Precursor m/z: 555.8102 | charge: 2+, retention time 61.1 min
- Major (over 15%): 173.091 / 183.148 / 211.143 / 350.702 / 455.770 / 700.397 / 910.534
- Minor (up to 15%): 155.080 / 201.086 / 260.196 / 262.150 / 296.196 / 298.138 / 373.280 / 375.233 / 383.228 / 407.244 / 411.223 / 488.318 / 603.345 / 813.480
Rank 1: AEPLPDLISR
Certainty: 99%
Mass error: -2.0 ppm | Share of listed intensity explained: 98% | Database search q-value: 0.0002 | Measured neutral mass: 1109.606 Da | Order not fixed by the main ion series: A1-E2, S9-R10
Annotation:
m/z 262.150: y2
m/z 375.233: y3
m/z 488.318: y4
m/z 603.345: y5
m/z 700.397: y6
m/z 350.702: y6++
m/z 813.480: y7
m/z 407.244: y7++
m/z 910.534: y8
m/z 455.770: y8++
m/z 201.086: b2
m/z 298.138: b3
m/z 411.223: b4
m/z 173.091: a2
m/z 383.228: a4
m/z 183.148: int(PL-CO)
m/z 211.143: int(PL)

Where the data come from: The study's record names Yarrowia lipolytica and Rhodotorula toruloides. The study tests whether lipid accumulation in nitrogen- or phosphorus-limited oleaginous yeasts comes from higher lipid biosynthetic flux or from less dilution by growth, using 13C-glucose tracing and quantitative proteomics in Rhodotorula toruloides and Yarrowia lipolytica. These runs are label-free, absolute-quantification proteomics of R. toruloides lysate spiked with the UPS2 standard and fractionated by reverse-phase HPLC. Digestion enzyme: trypsin. Fragmentation was done with HCD.